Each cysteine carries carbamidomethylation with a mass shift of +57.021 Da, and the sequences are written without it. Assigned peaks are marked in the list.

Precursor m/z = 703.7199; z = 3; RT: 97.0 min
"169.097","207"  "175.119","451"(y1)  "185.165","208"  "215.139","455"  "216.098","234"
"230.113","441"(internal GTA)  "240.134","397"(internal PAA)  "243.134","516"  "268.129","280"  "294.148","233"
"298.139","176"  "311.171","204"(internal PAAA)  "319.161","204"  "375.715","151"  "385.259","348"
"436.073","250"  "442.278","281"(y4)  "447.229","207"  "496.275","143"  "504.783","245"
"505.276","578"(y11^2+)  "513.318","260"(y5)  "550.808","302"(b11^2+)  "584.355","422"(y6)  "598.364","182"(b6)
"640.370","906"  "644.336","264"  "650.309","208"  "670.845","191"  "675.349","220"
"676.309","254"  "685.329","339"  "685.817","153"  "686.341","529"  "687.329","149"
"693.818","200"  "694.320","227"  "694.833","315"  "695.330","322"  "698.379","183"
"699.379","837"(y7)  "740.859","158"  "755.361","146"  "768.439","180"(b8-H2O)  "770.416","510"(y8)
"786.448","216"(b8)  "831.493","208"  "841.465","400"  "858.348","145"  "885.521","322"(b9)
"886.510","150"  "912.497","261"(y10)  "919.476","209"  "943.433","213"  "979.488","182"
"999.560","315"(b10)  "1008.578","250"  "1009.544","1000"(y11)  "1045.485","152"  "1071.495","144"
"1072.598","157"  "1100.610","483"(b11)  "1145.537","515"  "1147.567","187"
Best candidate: LRGTAVTSVNTPAAAN[Deamidated]AAPVAR
Assignment confidence: 0.99
Modified residues: deamidation on N16
Formula: C89H153N29O30
Calculated mass: 2108.1338 Da
Share of listed intensity explained: 40%
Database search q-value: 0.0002
Measured neutral mass: 2108.138 Da
Order taken from the database: L1-V6, T7-S8, P19-A21

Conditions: Recorded for this sample: organism: Synechococcus; treatment: cyanophage infection. Proteolytic enzyme: trypsin. MS instrument: Q Exactive | fragmentation: HCD.